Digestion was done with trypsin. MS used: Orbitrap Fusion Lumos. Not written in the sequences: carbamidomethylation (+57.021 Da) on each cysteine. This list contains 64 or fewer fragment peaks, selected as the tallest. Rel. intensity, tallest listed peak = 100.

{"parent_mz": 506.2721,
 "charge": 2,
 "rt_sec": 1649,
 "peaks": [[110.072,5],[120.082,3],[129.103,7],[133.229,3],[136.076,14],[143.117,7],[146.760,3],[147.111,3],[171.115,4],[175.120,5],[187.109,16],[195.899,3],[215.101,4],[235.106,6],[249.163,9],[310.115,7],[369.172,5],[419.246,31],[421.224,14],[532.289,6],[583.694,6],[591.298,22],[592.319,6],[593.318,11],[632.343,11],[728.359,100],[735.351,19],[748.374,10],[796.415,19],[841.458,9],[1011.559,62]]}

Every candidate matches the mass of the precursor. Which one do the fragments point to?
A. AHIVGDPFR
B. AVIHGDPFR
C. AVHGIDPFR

Answer: B

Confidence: 98%
Peak assignments: [(110.072, "Imm-H"), (120.082, "Imm-F"), (143.117, "a2"), (171.115, "b2"), (175.120, "y1"), (419.246, "y3"), (421.224, "y7++"), (591.298, "y5"), (593.318, "b6"), (728.359, "y6")]